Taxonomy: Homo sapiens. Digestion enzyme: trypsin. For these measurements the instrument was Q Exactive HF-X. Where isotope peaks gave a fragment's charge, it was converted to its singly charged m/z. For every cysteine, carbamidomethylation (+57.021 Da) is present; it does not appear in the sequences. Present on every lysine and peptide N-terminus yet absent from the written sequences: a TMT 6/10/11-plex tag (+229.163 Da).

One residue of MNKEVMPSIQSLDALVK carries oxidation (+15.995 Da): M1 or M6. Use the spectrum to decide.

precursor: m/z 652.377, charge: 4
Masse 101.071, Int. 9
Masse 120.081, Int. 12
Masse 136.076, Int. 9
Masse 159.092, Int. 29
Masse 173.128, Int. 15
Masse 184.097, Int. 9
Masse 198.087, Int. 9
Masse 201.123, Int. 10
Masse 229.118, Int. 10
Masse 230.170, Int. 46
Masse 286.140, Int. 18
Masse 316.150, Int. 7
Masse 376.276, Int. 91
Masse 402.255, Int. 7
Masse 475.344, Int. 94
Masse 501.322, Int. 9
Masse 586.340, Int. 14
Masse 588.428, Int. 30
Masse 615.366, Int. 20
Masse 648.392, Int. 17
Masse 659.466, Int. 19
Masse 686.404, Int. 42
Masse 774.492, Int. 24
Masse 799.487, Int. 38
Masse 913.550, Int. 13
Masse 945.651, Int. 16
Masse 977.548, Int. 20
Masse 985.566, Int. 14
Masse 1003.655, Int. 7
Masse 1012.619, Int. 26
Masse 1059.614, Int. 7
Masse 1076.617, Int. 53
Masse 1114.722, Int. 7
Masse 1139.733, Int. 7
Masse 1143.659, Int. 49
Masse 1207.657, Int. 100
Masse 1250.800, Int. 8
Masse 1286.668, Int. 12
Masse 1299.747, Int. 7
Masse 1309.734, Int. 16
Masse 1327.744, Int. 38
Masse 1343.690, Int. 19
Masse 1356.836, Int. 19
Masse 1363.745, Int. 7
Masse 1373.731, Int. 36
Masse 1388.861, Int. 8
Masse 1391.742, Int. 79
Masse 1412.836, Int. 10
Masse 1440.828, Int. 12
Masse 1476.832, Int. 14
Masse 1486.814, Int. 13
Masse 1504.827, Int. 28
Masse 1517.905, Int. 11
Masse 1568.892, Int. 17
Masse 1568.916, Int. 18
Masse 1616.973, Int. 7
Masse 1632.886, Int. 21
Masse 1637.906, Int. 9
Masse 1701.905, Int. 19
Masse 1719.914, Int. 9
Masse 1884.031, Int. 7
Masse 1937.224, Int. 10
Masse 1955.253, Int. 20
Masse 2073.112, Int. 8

When tested against b(4) at 977.548 and b(5) at 1076.617, the placement at M1 holds and the placement at M6 does not. The modification is assigned to M1: M[+15.9949]NKEVMPSIQSLDALVK.

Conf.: 0.98
Assignments: y(1) at 376.276 | y(2) at 475.344 | y(3) at 588.428 | y(4) at 659.466 | y(5) at 774.492 | b(4) at 977.548 | b(5) at 1076.617 | b(6) at 1207.657 | b(8) at 1391.742 | b(9) at 1504.827 | b(10) at 1632.886 | b(11) at 1719.914 | b(4)-CH4SO at 913.550 | b(5)-CH4SO at 1012.619 | b(6)-CH4SO at 1143.659 | b(8)-CH4SO at 1327.744 | b(8)-H2O at 1373.731 | b(9)-CH4SO at 1440.828 | b(9)-H2O at 1486.814 | b(10)-CH4SO at 1568.892 | b(11)-H2O at 1701.905 | b(13)-CH4SO at 1884.031 | a(8) at 1363.745 | a(9) at 1476.832 | internal-SI-CO at 173.128 | internal-SI at 201.123 | internal-EV at 229.118 | internal-SLD at 316.150 | imm. Q at 101.071 | intact tag at 230.170